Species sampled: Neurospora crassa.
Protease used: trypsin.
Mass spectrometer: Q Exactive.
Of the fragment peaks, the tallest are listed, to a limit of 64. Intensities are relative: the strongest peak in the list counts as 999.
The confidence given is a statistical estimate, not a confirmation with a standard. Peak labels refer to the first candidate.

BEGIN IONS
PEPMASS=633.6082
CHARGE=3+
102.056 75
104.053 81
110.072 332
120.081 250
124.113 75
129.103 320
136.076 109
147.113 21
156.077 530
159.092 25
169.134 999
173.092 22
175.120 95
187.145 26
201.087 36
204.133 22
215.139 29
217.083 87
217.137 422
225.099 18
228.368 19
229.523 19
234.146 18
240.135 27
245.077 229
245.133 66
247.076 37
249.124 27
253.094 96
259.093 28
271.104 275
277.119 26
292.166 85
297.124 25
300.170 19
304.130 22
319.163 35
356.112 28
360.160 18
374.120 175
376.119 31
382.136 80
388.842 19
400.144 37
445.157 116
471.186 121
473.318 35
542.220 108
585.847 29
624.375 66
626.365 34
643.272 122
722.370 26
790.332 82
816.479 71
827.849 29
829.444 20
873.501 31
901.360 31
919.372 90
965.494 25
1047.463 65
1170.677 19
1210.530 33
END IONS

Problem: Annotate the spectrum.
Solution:
y1 +H: 156.077
y2 +D: 271.104
y3 +E: 400.144
y4 +A: 471.186
y5 +A: 542.220
y6 +T: 643.272
y7 +F: 790.332
y8 +E: 919.372
y9 +K: 1047.463
y10 +Y: 1210.530
y14++: 827.849
b2 +LM: 245.133
b3 +D: 360.160
y2-H2O: 253.094
y3-H2O: 382.136
y8-H2O: 901.360
a2: 217.137
int. TA: 173.092
int. EA: 201.087
int. DE-CO: 217.083
int. DE: 245.077
int. MD: 247.076
int. FT: 249.124
int. EE: 259.093
int. EF: 277.119
int. YK: 292.166
int. DEE-H2O: 356.112
int. DEE: 374.120
int. MDE: 376.119
int. DEEA: 445.157
immonium E: 102.056
immonium M: 104.053
immonium H: 110.072
immonium F: 120.081
immonium Y: 136.076

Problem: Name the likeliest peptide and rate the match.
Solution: LMDEEAYKEFTAAEDH (99%)

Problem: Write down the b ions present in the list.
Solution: b2 and b3.

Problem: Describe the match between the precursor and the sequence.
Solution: Compared with the calculated m/z (633.6086), the error amounts to -0.7 ppm.